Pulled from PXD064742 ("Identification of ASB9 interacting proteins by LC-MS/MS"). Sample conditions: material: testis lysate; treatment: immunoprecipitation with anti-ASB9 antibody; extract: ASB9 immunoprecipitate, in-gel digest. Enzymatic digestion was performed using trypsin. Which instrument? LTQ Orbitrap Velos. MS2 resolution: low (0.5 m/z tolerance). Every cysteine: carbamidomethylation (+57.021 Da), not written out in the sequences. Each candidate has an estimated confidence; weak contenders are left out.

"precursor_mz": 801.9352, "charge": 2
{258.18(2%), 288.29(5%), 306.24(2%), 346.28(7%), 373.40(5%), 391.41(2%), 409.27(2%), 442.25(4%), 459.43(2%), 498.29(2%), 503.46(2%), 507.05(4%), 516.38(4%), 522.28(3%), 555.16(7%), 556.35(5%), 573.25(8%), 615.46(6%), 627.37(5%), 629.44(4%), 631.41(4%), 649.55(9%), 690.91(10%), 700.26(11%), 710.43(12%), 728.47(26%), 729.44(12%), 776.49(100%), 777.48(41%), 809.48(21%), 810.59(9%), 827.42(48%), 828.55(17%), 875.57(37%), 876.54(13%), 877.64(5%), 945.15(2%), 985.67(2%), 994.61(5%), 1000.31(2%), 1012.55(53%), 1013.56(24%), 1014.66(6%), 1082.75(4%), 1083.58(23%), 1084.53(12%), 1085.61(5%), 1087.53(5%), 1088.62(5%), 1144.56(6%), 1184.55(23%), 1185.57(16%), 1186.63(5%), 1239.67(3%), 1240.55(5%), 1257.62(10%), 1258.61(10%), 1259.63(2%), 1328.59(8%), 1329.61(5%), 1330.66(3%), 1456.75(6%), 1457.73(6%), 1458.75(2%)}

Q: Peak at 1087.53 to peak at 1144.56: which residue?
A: The match is glycine (G): gap 57.03, residue mass 57.02.

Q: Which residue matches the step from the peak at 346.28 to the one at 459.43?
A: The separation is 113.15, consistent with leucine or isoleucine (L/I) at residue mass 113.08.

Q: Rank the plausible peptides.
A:
1. FGTITAHVPYGIAQK	firm, 99%

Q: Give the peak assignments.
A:
  258.18 y2-NH3
  288.29 b3-H2O
  306.24 b3
  346.28 y3
  391.41 a4
  442.25 y4-NH3
  459.43 y4
  498.29 y5-H2O
  507.05 y9++
  516.38 y5
  573.25 b6-H2O
  649.55 y12++
  690.91 y13-H2O++
  700.26 y13++ or a7
  710.43 b7-H2O
  728.47 b7 or y14++
  776.49 y7
  777.48 y7 M+1
  809.48 b8-H2O
  810.59 b8-H2O M+1
  827.42 b8
  828.55 b8 M+1
  875.57 y8
  876.54 y8 M+1
  994.61 y9-H2O
  1012.55 y9
  1013.56 y9 M+1
  1083.58 y10
  1084.53 y10 M+1
  1087.53 b10
  1088.62 b10 M+1
  1144.56 b11
  1184.55 y11
  1185.57 y11 M+1
  1239.67 b12-H2O
  1257.62 b12
  1328.59 b13
  1329.61 b13 M+1
  1456.75 b14
  1457.73 b14 M+1

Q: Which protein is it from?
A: Cytosolic 5'-nucleotidase 1B (Nt5c1b, Q91YE9), residues 557 to 571.

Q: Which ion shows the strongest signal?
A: That peak, m/z 776.49, is y7: the last 7 residues (PYGIAQK), charge 1+.

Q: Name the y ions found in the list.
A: y3, y4, y5, y7, y8, y9, y10, y11 and y12.

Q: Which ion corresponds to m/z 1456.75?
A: The ion at m/z 1456.75 is b14, corresponding to the first 14 residues (FGTITAHVPYGIAQ), charge 1+.